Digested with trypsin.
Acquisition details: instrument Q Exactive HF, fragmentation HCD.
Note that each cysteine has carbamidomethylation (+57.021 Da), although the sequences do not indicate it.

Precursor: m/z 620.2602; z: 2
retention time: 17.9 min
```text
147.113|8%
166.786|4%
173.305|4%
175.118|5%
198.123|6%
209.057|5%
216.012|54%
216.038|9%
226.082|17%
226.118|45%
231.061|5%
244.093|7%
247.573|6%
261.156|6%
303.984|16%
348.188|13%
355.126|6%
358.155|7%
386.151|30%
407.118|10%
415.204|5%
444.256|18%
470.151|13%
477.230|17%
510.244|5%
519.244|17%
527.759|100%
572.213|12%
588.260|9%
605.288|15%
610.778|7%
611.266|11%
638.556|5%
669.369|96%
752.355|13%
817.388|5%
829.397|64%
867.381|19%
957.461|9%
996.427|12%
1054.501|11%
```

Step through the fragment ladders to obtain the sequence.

The neutral mass is 1238.506 Da for the 2+ precursor at m/z 620.2602.

y ladder as read from the C-terminus, with water plus a proton (19.018) as the base:
y1 147.113: +128.095 = K
y2 261.156: +114.043 = N
y3 348.188: +87.032 = S
y4 477.230: +129.042 = E
y5 605.288: +128.058 = Q
y6 752.355: +147.067 = F
y7 867.381: +115.026 = D
y8 996.427: +129.046 = E
From the last y ion up to MH+: 243.09 = perhaps D + Q, or E + N, or G + W (order unknown)

Together the steps give [243.09]EDFQESNK, with each open stretch written as its mass.

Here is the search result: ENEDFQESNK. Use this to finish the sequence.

- EN: calculated 243.086, observed 243.09
Total: 1238.505 Da calculated, 1238.506 Da from the precursor.

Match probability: 99%
Fragment assignments:
147.11  y1
226.08  b2-18
244.09  b2
261.16  y2
348.19  y3
355.13  b3-18
470.15  b4-18
477.23  y4
588.26  y5-17
605.29  y5
752.36  y6
867.38  y7
996.43  y8